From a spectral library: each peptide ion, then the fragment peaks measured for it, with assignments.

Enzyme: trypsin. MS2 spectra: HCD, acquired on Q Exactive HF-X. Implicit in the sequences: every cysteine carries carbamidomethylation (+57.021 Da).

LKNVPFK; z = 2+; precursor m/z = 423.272
101.109:0.013 <imm. K>
120.083:0.031 <imm. F>
129.104:1.000 <y1-H2O>
130.088:0.083 <y1-NH3>
136.064:0.014
136.078:0.099
146.062:0.014
147.115:0.157 <y1>
174.057:0.013
175.122:0.046
185.168:0.015
186.126:0.027 <NV-CO internal>
187.110:0.020
193.100:0.044
197.167:0.026
202.052:0.015
214.122:0.028 <NV internal>
217.136:0.036 <PF-CO internal>
225.163:0.031 <b2-NH3>
226.121:0.023
242.190:0.091 <b2>
245.132:0.058 <PF internal>
262.685:0.015
263.144:0.012
271.145:0.011
274.193:0.012
276.174:0.011 <y2-H2O>
294.186:0.062 <y2>
300.935:0.020
311.177:0.012 <NVP internal>
342.219:0.030 <KNV internal>
348.194:0.013
356.234:0.034 <b3>
358.215:0.056 <y6-NH3^2+>
366.729:0.139 <y6^2+>
370.212:0.039
373.230:0.049 <y3-H2O>
387.276:0.032
391.180:0.012
391.239:0.586 <y3>
405.758:0.011
414.755:0.020 <parent-NH3^2+>
418.271:0.012
427.311:0.013 <a4>
432.230:0.011
438.276:0.012 <b4-NH3>
455.305:0.035 <b4>
490.309:0.073 <y4>
511.259:0.016
534.349:0.023 <b5-H2O>
552.361:0.012 <b5>
586.345:0.015
587.327:0.034 <y5-NH3>
604.353:0.390 <y5>
614.341:0.011
624.347:0.019
632.352:0.021
633.336:0.021
671.435:0.012 <a6>
683.325:0.045
699.428:0.012 <b6>
715.429:0.011 <y6-NH3>
732.450:0.182 <y6>
743.421:0.021
Estimated confidence: 99%